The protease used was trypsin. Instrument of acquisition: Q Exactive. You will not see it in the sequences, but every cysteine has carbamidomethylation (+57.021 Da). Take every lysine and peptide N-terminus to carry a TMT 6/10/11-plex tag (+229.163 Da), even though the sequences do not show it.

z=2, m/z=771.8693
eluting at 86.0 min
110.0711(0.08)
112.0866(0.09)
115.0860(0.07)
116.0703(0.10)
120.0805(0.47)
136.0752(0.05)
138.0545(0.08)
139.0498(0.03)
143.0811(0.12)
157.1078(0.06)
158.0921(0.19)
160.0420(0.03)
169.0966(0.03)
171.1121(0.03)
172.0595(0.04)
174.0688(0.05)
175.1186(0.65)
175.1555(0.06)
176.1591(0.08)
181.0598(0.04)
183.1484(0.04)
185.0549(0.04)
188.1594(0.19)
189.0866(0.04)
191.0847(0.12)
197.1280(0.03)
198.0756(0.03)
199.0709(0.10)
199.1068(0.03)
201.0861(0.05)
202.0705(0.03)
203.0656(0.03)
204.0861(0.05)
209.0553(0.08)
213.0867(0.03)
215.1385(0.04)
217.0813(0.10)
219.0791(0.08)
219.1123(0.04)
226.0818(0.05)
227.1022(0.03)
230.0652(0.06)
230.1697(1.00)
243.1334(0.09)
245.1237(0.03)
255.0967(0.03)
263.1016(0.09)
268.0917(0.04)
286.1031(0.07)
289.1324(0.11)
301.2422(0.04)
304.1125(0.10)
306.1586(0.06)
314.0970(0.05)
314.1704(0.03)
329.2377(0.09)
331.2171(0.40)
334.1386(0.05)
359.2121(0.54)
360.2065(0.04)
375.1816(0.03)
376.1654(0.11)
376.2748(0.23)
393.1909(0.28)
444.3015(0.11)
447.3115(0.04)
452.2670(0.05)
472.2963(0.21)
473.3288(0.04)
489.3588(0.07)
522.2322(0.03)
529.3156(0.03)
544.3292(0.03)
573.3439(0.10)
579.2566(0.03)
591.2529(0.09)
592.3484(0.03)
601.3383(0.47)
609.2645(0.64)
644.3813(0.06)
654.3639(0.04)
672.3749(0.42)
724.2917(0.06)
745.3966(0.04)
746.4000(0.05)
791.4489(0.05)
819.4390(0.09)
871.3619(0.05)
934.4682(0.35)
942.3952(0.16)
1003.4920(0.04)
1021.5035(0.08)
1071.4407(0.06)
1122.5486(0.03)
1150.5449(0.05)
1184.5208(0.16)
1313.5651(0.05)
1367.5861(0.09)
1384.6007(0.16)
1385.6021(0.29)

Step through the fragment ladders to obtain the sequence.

Precursor record: m/z 771.8693 | charge 2+ | neutral mass 1541.724 Da.

Reading from the C-terminal end, the y series starts at water plus a proton (19.018):
y1 175.1186: +156.1008 = R
y2 306.1586: +131.0400 = M
y3 393.1909: +87.0323 = S
y4 522.2322: +129.0413 = E
y5 609.2645: +87.0323 = S
y6 724.2917: +115.0272 = D
y7 871.3619: +147.0702 = F
y8 942.3952: +71.0333 = A
y9 1071.4407: +129.0455 = E
y10 1184.5208: +113.0801 = L/I
From the last y ion to the whole peptide (MH+): 358.21 = E with the terminal +229.16

b series from the N-terminal end, starting value H+ (1.007):
b1 359.2121: +358.2048 = E with the terminal +229.16
b2 472.2963: +113.0842 = L/I
b3 601.3383: +129.0420 = E
b4 672.3749: +71.0366 = A
b5 819.4390: +147.0641 = F
b6 934.4682: +115.0292 = D
b7 1021.5035: +87.0353 = S
b8 1150.5449: +129.0414 = E
Step from the final b ion to the whole peptide (MH+ - H2O): 374.18 = an unassigned stretch

Sequence matched: EIEAFDSESMR (theoretical mass 1541.723 Da). The masses do not tell L from I, so that choice is not read from the ladders.

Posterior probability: 0.99
Assigned peaks: immonium R-NH3 at 112.0866, immonium F at 120.0805, y1-H2O at 157.1078, y1-NH3 at 158.0921, y1 at 175.1186, int. DS-H2O at 185.0549, int. SE-CO at 189.0866, int. SM-CO at 191.0847, int. SE-H2O at 199.0709, int. EA at 201.0861, int. DS at 203.0656, int. IE-CO at 215.1385, int. SE at 217.0813, int. SM at 219.0791, int. AF at 219.1123, tag ion at 230.1697, int. IE at 243.1334, int. FD at 263.1016, int. SES-H2O at 286.1031, y2-NH3 at 289.1324, int. SES at 304.1125, y2 at 306.1586, int. IEA at 314.1704, a1 at 331.2171, int. AFD at 334.1386, b1 at 359.2121, y3-H2O at 375.1816, y3-NH3 at 376.1654, y3 at 393.1909, a2 at 444.3015, b2 at 472.2963, y4 at 522.2322, a3 at 573.3439, y5-H2O at 591.2529, b3 at 601.3383, y5 at 609.2645, a4 at 644.3813, b4-H2O at 654.3639, b4 at 672.3749, y6 at 724.2917, a5 at 791.4489, b5 at 819.4390, y7 at 871.3619, b6 at 934.4682, y8 at 942.3952, b7-H2O at 1003.4920, b7 at 1021.5035, y9 at 1071.4407, a8 at 1122.5486, b8 at 1150.5449, y10 at 1184.5208